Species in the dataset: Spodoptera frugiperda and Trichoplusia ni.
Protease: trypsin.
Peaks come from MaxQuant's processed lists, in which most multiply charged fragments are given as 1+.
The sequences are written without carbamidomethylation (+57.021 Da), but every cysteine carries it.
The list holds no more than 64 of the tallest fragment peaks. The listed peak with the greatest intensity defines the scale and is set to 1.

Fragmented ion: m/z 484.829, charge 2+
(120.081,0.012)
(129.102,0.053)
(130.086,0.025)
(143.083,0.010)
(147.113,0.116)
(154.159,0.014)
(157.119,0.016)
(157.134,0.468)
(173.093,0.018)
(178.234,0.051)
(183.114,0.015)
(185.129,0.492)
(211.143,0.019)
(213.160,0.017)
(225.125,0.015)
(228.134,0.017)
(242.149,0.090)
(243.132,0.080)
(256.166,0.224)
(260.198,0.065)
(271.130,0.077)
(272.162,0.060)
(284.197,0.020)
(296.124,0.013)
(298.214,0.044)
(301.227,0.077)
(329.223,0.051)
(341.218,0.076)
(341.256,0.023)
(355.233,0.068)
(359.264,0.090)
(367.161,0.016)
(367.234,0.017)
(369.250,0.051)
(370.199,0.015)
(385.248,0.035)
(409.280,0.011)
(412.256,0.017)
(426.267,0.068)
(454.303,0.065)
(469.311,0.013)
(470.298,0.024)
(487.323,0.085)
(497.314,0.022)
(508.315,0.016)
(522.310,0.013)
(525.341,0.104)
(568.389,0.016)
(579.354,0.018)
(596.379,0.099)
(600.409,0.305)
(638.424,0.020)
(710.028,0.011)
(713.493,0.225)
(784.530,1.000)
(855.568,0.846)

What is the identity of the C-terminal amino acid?
That is lysine (K).

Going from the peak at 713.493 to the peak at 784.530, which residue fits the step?
Here the gap is 71.037, a match for alanine (A) with its residue mass of 71.037.

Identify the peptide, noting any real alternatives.
IAALLQVIK (near certain)

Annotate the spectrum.
y7+ at 784.53; y8+ at 855.57; b2+ at 185.13; a2+ at 157.13; y5+ at 600.41; y6+ at 713.49; b3+ at 256.17; y1+ at 147.11; int(LQ) at 242.15; y3+ at 359.26; y4+ at 487.32; int(LQV) at 341.22; int(LLQ) at 355.23; int(LLQV) at 454.30; y2+ at 260.20; y1-H2O+ at 129.10; b4+ at 369.25; int(ALL) at 298.21; y1-NH3+ at 130.09; y4-NH3+ at 470.30; y3-H2O+ at 341.26; int(QV) at 228.13; int(VI) at 213.16; y4-H2O+ at 469.31; int(AA) at 143.08

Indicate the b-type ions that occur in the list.
b2, b3 and b4.